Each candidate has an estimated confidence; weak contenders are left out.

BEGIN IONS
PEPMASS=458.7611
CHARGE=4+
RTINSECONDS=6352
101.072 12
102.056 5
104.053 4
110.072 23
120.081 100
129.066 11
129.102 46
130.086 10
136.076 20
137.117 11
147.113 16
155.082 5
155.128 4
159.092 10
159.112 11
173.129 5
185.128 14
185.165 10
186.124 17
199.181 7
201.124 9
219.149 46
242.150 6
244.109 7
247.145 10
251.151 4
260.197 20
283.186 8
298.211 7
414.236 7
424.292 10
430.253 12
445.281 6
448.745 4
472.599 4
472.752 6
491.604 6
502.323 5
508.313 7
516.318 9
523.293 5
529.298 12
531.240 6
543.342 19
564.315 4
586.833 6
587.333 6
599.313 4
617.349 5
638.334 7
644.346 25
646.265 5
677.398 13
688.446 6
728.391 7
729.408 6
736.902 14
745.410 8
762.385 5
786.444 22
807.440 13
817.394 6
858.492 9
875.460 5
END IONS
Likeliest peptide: FVIGKN[+0.9840]GEKLQDLELK
Conf.: 99%
Also possible: -
Mods: deamidation on N6; Theoretical neutral mass: 1831.0091 Da; Precursor mass error: +3.4 ppm; Observed mass: 1831.015 Da; Order taken from the database: F1-V2, G7-K9, L13-E14
Peak labels:
Q immonium: 101.072
E immonium: 102.056
F immonium: 120.081
y1-H2O: 129.102
y1-NH3: 130.086
y1: 147.113
int(GK): 186.124
a2: 219.149
int(LQ): 242.150
b2: 247.145
y2: 260.197
int(IGKN[+0.9840]): 414.236
y12 3+: 472.599
y13 3+: 491.604
y4: 502.323
y14 3+: 529.298
y10 2+: 586.833
y10 2+ isotope: 587.333
y5: 617.349
y11 2+: 644.346
y6-NH3: 728.391
y13 2+: 736.902
y6: 745.410
y7: 858.492

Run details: The analysed material came from Homo sapiens. Recorded for this sample: material: prostate tissue, FFPE radical prostatectomy; extract: whole cell protein extract, FASP digest; method: super-SILAC spike-in, SAX fractionation, Q Exactive. Digested with trypsin. Fragmented by HCD.